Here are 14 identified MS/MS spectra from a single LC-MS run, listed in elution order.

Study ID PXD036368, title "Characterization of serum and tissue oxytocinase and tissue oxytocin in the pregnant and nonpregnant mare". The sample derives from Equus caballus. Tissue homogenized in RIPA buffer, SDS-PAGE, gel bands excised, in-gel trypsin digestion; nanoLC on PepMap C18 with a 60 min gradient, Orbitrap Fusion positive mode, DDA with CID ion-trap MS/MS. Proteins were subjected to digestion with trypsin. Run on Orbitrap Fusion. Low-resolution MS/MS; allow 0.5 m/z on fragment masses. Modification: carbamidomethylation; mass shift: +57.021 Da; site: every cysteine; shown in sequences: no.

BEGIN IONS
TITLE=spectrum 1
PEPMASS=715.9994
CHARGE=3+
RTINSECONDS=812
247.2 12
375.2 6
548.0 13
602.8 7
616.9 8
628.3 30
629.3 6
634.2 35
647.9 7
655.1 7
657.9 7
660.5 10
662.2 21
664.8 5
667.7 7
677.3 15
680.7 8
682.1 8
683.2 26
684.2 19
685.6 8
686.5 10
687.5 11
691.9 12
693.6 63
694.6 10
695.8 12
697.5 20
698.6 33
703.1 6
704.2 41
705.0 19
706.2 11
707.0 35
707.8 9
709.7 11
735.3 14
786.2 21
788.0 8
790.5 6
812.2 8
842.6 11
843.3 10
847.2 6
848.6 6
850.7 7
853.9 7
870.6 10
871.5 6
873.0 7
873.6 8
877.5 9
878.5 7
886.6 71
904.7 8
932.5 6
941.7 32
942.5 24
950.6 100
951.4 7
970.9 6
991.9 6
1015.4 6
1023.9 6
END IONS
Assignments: [(628.3, "y(10) 2+"), (691.9, "y(11) 2+ +Q"), (786.2, "y(13) 2+ +TS"), (843.3, "y(14) 2+ +N"), (886.6, "y(15) 2+ +S"), (950.6, "y(16) 2+ +Q"), (634.2, "y(16) 3+"), (1023.9, "y(17) 2+ +F"), (247.2, "b(2) +VF"), (375.2, "b(3) +Q"), (677.3, "b(6) +SNT"), (877.5, "y(15)-H2O 2+"), (697.5, "b(12)-H2O 2+"), (735.3, "y(6) or y(12) 2+")]
Shortlist:
- VFQSNTSQEQVYNDCAKK (confident, 99%)

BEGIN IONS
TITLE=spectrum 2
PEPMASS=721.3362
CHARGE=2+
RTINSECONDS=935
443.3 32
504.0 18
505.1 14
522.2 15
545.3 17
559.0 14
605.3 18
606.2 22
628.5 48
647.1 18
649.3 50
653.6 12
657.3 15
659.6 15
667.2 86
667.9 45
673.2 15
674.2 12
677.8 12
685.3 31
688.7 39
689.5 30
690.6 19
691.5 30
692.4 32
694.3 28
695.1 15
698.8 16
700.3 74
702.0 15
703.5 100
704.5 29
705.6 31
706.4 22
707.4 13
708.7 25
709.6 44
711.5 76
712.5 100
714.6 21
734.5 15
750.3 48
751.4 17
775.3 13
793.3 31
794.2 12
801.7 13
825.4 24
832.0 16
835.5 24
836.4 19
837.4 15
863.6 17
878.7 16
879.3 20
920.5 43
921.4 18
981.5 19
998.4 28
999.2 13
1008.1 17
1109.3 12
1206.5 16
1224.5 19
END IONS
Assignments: [(649.3, "y(7)"), (750.3, "y(8) +T"), (863.6, "y(9) +L"), (920.5, "y(10) +G"), (628.5, "y(13) 2+ +M[+15.9949]ST"), (522.2, "b(5)"), (692.4, "b(7) +GL"), (793.3, "b(8) +T"), (1224.5, "b(13)"), (775.3, "b(8)-H2O"), (1206.5, "b(13)-H2O"), (712.5, "parent-H2O 2+"), (751.4, "y(8) iso1"), (794.2, "b(8) iso1")]
Shortlist:
- DAM[+15.9949]STGLTGAM[+15.9949]GVAK (confident, 99%)

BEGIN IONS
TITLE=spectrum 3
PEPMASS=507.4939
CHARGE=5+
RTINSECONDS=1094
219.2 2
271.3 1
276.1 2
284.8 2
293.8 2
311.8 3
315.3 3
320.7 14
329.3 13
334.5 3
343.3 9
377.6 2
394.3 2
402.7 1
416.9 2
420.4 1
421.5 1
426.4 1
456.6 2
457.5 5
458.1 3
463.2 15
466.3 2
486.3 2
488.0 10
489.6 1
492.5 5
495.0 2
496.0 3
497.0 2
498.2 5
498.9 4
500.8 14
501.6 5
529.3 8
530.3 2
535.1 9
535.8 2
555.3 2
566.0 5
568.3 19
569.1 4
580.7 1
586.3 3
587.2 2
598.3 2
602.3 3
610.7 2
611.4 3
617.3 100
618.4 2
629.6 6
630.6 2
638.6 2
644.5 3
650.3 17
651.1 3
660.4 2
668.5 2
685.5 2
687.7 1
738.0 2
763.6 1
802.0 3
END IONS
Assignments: [(738.0, "y(13) 2+"), (802.0, "y(14) 2+ +Q"), (535.1, "y(14) 3+"), (617.3, "y(16) 3+ +FV"), (650.3, "y(17) 3+ +V"), (586.3, "b(5)"), (685.5, "b(6) +V"), (343.3, "b(6) 2+"), (329.3, "y(3)-H2O"), (568.3, "b(5)-H2O or y(15) 3+")]
Shortlist:
- KKESLVFVQTDKPIYKPGQTVK (confident, 99%)

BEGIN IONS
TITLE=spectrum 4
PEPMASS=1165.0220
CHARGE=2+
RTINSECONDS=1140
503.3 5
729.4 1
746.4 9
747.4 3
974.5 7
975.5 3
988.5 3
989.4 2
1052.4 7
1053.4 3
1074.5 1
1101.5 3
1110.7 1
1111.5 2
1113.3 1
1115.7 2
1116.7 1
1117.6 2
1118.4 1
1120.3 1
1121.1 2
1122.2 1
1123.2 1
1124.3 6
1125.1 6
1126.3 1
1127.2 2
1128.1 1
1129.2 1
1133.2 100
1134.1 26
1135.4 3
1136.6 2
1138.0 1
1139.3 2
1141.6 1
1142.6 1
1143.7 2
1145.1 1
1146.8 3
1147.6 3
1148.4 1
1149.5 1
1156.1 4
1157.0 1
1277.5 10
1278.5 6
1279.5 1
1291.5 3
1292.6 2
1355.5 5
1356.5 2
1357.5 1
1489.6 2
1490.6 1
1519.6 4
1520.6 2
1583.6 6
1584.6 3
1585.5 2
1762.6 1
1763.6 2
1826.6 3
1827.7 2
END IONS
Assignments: [(503.3, "y(4)"), (746.4, "y(6) +QD"), (974.5, "y(8) +ID"), (1277.5, "y(11) +STD"), (1052.4, "b(9)"), (1355.5, "b(12) +STD"), (1583.6, "b(14) +ID"), (1826.6, "b(16) +QD"), (1156.1, "parent-H2O 2+"), (747.4, "y(6) iso1"), (975.5, "y(8) iso1"), (1053.4, "b(9) iso1"), (1278.5, "y(11) iso1"), (1356.5, "b(12) iso1"), (1584.6, "b(14) iso1"), (1827.7, "b(16) iso1")]
Shortlist:
- SNYATM[+15.9949]RPDSTDIDQDTINR (fairly confident, 90%)

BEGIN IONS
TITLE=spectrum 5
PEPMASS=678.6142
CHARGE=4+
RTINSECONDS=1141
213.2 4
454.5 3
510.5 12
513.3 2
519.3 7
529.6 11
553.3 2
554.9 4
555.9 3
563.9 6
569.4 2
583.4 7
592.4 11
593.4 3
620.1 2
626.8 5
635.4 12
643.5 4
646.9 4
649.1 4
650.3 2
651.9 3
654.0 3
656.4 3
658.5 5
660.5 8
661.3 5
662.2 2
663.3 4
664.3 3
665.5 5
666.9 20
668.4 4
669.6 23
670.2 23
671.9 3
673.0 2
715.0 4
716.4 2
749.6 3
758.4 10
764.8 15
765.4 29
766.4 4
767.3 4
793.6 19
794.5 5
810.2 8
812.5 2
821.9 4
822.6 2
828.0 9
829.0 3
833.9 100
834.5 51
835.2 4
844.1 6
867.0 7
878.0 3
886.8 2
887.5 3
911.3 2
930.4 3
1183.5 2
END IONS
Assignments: [(764.8, "y(15) 2+"), (510.5, "y(15) 3+"), (793.6, "y(16) 2+ +G"), (529.6, "y(16) 3+"), (844.1, "y(17) 2+ +T"), (887.5, "y(18) 2+ +S"), (810.2, "y(24) 3+"), (213.2, "b(2) +IV"), (569.4, "b(5) +AER"), (592.4, "b(12) 2+"), (828.0, "y(25)-H2O 3+"), (833.9, "b(17) 2+ or y(25) 3+")]
Shortlist:
- IVAERPGTNSTGPAPM[+15.9949]APPRPPGPLSK (confident, 99%)

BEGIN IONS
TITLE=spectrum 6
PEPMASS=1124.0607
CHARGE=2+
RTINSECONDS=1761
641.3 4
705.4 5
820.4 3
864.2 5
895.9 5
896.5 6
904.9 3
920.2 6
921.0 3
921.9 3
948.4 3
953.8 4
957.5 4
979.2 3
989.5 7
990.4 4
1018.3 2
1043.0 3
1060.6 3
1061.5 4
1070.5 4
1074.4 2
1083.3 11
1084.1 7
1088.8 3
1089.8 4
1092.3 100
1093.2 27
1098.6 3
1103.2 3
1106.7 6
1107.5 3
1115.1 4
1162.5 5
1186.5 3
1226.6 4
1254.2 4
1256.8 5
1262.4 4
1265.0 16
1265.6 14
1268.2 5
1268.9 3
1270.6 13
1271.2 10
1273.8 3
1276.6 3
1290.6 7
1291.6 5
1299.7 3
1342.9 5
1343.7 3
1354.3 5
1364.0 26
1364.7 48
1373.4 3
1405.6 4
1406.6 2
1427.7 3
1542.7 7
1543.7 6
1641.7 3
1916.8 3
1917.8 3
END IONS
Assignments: [(705.4, "y(6)"), (820.4, "y(7) +D"), (948.4, "y(8) +Q"), (1061.5, "y(9) +L"), (1162.5, "y(10) +T"), (1290.6, "y(11) +K"), (1405.6, "y(12) +D"), (895.9, "y(16) 2+"), (957.5, "b(9)"), (1186.5, "b(11) +KT"), (1299.7, "b(12) +L"), (1427.7, "b(13) +Q"), (1542.7, "b(14) +D"), (1641.7, "b(15) +V"), (1916.8, "b(17) +QM[+15.9949]"), (641.3, "b(6)-NH3"), (1115.1, "parent-H2O 2+"), (1291.6, "y(11) iso1"), (1406.6, "y(12) iso1"), (1543.7, "b(14) iso1"), (1917.8, "b(17) iso1")]
Shortlist:
- VLEDNSALDKTLQDVQM[+15.9949]PSK (fairly confident, 90%)

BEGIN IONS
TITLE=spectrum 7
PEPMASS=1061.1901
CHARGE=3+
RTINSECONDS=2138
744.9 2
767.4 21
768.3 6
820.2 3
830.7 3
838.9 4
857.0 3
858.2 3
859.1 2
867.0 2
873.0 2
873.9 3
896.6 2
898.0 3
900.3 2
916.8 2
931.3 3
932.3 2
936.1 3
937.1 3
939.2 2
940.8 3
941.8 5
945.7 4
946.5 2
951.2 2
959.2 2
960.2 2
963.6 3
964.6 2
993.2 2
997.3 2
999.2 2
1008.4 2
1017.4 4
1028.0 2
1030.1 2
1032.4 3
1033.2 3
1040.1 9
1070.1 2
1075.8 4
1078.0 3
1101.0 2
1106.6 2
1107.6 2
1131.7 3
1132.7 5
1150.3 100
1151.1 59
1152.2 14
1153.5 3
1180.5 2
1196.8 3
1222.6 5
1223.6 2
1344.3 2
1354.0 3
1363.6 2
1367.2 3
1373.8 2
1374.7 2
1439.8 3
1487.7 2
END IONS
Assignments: [(1032.4, "y(9)"), (838.9, "y(15) 2+"), (1075.8, "b(19) 2+"), (1196.8, "b(21) 2+ +IE"), (1439.8, "b(26) 2+")]
Shortlist:
- TILQM[+15.9949]SLDHHIVTPLTSM[+15.9949]VIENEAGDER (fairly confident, 90%)

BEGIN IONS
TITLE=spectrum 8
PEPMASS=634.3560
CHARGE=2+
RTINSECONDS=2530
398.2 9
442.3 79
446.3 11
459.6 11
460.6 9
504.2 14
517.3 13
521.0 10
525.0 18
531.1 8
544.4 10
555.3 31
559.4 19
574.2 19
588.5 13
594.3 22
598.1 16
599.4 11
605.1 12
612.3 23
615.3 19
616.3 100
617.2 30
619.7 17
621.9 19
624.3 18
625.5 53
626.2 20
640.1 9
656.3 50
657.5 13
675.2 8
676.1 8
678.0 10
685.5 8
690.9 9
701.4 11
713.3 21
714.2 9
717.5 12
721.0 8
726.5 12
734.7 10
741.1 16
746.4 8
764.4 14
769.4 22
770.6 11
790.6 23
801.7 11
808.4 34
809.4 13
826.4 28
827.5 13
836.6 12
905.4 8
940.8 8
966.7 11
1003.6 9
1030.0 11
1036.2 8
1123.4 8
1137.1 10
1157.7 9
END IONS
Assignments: [(442.3, "y(4)"), (555.3, "y(5) +L"), (656.3, "y(6) +T"), (769.4, "y(7) +L"), (517.3, "y(9) 2+ +YT"), (398.2, "b(3) +SFY"), (713.3, "b(6) +TLT"), (826.4, "b(7) +L"), (594.3, "b(5)-H2O"), (808.4, "b(7)-H2O"), (905.4, "b(8)-H2O"), (625.5, "parent-H2O 2+"), (657.5, "y(6) iso1"), (714.2, "b(6) iso1"), (809.4, "b(7)-H2O iso1"), (827.5, "b(7) iso1")]
Shortlist:
- SFYTLTLPLGR (confident, 99%)

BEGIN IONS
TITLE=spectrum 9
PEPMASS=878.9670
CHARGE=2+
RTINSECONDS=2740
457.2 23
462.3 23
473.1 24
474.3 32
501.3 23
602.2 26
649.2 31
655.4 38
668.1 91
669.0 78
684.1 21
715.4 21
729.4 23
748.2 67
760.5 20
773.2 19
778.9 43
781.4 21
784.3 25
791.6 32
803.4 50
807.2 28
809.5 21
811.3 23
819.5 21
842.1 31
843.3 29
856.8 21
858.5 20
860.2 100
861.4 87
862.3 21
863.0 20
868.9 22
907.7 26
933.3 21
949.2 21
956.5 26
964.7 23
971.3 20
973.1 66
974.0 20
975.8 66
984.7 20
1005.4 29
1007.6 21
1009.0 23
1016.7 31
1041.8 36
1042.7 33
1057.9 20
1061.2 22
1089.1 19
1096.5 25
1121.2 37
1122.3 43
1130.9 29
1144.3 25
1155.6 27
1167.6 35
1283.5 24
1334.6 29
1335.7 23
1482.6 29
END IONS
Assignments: [(474.3, "y(4)"), (602.2, "y(5) +Q"), (715.4, "y(6) +L"), (933.3, "y(8) +FA"), (1096.5, "y(9) +Y"), (971.3, "b(8)"), (1155.6, "b(10) +AL"), (1283.5, "b(11) +Q"), (1482.6, "b(13) +QA")]
Shortlist:
- AAEILYYFALQQAQK (fairly confident, 90%)

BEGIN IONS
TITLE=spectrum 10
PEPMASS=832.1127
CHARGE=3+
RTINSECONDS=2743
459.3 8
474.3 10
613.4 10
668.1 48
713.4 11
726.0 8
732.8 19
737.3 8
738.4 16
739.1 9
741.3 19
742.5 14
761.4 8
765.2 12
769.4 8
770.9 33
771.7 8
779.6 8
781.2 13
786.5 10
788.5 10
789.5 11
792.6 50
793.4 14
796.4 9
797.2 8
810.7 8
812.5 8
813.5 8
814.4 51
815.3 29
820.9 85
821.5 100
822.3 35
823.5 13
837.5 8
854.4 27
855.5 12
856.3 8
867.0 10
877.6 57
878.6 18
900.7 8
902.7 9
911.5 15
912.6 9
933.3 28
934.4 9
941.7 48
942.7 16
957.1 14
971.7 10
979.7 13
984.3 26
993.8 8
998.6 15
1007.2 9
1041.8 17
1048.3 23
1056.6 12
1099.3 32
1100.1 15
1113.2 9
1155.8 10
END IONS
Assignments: [(737.3, "y(6)"), (792.6, "y(14) 2+"), (820.9, "y(15) 2+ +G"), (877.6, "y(16) 2+ +L"), (941.7, "y(17) 2+ +Q"), (1041.8, "y(19) 2+ +SL"), (1099.3, "y(20) 2+ +D"), (1155.8, "y(21) 2+ +L"), (770.9, "y(21) 3+"), (613.4, "b(6)"), (741.3, "b(7) +Q"), (854.4, "b(8) +L"), (911.5, "b(9) +G"), (855.5, "b(8) iso1"), (912.6, "b(9) iso1")]
Shortlist:
- ALLDSLQLGPDALTVHLM[+15.9949]NEVTK (fairly confident, 90%)

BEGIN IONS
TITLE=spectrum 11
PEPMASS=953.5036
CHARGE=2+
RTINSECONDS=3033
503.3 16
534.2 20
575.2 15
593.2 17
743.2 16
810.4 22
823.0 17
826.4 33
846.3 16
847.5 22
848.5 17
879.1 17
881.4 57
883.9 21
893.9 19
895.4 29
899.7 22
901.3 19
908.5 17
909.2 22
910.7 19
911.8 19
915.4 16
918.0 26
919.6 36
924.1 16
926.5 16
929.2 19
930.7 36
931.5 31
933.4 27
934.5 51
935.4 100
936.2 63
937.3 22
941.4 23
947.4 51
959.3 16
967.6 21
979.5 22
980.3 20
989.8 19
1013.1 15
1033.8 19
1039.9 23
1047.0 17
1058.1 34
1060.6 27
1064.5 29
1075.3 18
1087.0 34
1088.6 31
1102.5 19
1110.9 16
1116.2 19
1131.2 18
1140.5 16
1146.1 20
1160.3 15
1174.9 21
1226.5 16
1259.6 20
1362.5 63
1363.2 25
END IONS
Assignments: [(593.2, "y(5)"), (947.4, "y(9)"), (1060.6, "y(10) +I"), (1259.6, "y(12) +AQ"), (534.2, "b(5)"), (846.3, "b(8) +LAQ"), (1226.5, "b(12)")]
Shortlist:
- SM[+15.9949]LGELAQIPGLSLDFAK (fairly confident, 90%)

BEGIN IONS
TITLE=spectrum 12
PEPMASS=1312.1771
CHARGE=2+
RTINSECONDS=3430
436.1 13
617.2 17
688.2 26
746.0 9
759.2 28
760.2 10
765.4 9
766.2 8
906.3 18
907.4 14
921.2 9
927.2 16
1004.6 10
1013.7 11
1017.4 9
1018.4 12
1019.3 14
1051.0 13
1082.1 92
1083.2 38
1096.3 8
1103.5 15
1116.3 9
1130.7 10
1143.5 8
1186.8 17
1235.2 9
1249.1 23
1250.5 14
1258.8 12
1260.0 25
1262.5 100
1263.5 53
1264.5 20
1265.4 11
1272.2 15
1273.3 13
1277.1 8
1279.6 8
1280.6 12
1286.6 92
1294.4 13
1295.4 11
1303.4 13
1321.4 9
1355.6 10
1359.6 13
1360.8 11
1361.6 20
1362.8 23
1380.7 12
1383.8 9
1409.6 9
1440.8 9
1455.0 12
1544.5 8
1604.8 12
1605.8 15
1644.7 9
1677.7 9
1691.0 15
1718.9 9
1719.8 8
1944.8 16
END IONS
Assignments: [(1361.6, "y(12)"), (1604.8, "y(14) +SR"), (617.2, "b(6)"), (688.2, "b(7) +A"), (759.2, "b(8) +A"), (906.3, "b(9) +F"), (1019.3, "b(10) +L"), (1262.5, "b(12) +SR"), (1359.6, "b(13) +P"), (1644.7, "b(16) +PST"), (436.1, "b(5)-H2O"), (760.2, "b(8) iso1"), (1263.5, "b(12) iso1"), (1360.8, "b(13) iso1")]
Shortlist:
- [-17.0265]-QPSSAYAAFLSRPPSTWLTAYVVK (fairly confident, 90%)

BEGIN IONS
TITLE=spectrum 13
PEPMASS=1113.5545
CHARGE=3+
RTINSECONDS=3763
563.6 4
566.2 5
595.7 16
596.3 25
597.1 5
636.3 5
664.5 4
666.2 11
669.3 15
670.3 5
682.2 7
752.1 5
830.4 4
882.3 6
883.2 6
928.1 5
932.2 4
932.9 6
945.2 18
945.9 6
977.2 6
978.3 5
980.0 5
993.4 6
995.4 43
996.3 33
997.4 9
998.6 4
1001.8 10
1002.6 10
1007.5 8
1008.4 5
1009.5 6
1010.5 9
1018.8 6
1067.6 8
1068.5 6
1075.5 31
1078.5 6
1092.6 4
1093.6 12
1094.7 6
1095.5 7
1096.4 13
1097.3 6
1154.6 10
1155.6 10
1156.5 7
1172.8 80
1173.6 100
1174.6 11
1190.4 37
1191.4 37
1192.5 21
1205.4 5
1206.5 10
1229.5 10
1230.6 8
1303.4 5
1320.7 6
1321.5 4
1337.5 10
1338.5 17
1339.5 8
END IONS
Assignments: [(1093.6, "y(9)"), (1190.4, "y(10) +P"), (595.7, "y(10) 2+"), (1337.5, "y(11) +F"), (669.3, "y(11) 2+"), (1010.5, "y(17) 2+"), (1067.6, "y(18) 2+ +D"), (1172.8, "y(20) 2+ +PL"), (1229.5, "y(21) 2+ +L"), (882.3, "b(7)"), (995.4, "b(8) +L"), (1205.4, "b(10) +PL"), (945.2, "b(16) 2+"), (1075.5, "b(18) 2+ or y(9)-H2O"), (1094.7, "y(9) iso1")]
Shortlist:
- LFSEEEFLPLDPTQELIFPPELM[+15.9949]IM[+15.9949]AEK (fairly confident, 90%)

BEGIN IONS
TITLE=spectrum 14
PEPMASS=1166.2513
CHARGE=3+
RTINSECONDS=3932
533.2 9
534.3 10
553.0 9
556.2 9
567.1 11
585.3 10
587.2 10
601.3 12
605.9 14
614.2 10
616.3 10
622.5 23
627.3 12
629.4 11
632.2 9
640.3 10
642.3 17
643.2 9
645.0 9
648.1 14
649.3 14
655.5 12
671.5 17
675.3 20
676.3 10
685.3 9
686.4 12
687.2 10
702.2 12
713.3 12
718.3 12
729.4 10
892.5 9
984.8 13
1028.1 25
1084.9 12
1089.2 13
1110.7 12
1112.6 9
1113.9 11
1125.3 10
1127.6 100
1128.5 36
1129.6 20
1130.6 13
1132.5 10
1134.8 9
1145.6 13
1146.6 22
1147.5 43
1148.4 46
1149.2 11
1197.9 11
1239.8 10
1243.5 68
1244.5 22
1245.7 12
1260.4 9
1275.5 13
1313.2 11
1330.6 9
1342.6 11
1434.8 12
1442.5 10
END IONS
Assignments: [(533.2, "y(5)"), (632.2, "y(6) +V"), (1146.6, "y(11)"), (1243.5, "y(12) +P"), (622.5, "y(12) 2+"), (1342.6, "y(13) +V"), (1028.1, "y(20) 2+"), (1084.9, "y(21) 2+ +L"), (1313.2, "y(25) 2+"), (1127.6, "b(21) 2+"), (1244.5, "y(12) iso1")]
Shortlist:
- LGDDTQLEAAEWLGLLGDEQVPQAESVVDALSK (fairly confident, 90%)